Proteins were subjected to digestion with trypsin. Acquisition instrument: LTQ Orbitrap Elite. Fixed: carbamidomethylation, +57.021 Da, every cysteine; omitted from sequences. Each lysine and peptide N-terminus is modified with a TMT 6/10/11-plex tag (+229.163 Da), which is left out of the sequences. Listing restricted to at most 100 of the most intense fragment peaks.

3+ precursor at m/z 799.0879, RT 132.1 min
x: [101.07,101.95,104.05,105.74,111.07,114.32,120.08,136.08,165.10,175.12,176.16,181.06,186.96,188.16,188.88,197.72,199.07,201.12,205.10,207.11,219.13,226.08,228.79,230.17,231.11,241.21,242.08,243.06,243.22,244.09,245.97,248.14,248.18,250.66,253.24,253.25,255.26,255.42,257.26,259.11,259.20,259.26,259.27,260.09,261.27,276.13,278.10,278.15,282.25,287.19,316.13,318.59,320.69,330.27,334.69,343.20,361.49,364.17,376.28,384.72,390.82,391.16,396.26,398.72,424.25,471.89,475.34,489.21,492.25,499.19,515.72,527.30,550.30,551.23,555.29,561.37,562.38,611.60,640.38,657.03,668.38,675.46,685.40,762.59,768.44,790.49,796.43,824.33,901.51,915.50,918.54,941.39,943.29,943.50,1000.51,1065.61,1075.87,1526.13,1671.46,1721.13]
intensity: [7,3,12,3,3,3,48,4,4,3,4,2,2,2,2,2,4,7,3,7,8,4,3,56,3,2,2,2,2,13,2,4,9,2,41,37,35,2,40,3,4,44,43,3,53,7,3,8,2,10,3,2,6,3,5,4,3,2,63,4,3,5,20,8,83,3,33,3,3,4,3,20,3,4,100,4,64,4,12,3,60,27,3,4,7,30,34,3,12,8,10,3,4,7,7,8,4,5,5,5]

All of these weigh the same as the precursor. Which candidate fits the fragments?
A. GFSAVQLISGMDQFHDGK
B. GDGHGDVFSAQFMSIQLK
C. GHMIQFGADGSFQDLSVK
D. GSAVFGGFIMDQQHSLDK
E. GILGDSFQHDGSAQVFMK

C
b and y ions matched: 2 for A, 2 for B, 17 for C, 2 for D and 3 for E.

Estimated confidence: 0.99
Ion assignments:
101.07 Q immonium
104.05 M immonium
120.08 F immonium
201.12 internal LS
205.10 internal FG
230.17 intact tag
242.08 internal DGS-H2O
244.09 internal QD
248.14 internal QF-CO
259.20 a1+
260.09 internal DGS
276.13 internal QF
278.15 b3++
287.19 b1+
334.69 b4++
376.28 y1+
391.16 internal FQD
396.26 a2+
398.72 b5++
424.25 b2+
475.34 y2+
492.25 b7-NH3++
527.30 a3+
555.29 b3+
562.38 y3+
640.38 a4+
668.38 b4+
675.46 y4+
768.44 a5+
790.49 y5+
796.43 b5+
901.51 y6-NH3+
918.54 y6+
943.50 b6+
1000.51 b7+
1065.61 y7+